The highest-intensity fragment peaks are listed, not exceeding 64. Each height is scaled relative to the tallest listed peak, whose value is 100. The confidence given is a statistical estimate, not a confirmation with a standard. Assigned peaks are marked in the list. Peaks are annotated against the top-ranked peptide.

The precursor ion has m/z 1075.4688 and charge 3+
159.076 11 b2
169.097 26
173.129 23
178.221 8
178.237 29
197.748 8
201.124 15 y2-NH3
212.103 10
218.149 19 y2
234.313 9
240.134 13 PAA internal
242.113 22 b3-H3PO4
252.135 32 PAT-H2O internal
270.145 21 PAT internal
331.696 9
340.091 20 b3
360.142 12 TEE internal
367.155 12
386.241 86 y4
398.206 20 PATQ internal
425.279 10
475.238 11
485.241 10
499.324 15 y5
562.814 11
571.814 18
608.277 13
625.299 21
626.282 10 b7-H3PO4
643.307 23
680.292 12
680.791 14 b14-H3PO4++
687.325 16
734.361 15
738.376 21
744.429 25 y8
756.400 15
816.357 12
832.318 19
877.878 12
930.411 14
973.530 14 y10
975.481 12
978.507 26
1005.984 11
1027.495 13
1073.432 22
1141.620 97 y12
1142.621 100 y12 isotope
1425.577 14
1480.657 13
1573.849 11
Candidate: SAT(+79.97)PATDGRAT(+79.97)PATEES(+79.97)TVPATQSSALPAAK (unlikely, 30%); SAT(+79.97)PATDGRAT(+79.97)PATEEST(+79.97)VPATQSSALPAAK (unlikely, 15%); SAT(+79.97)PATDGRAT(+79.97)PAT(+79.97)EESTVPATQSSALPAAK (unlikely, 10%); SAT(+79.97)PAT(+79.97)DGRAT(+79.97)PATEESTVPATQSSALPAAK (unlikely, 10%)
Measured neutral mass: 3223.385 Da

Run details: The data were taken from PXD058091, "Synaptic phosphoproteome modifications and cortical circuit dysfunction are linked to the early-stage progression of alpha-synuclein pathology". Source organism: Mus musculus. Conditions of this sample: strain: C57; material: sensorimotor cortex homogenate; treatment: monomeric alpha-synuclein (control); time: 3 months post-injection; extract: phosphopeptide enrichment (PolyMAC). The protease used was trypsin. Acquired on Orbitrap Fusion Lumos with HCD.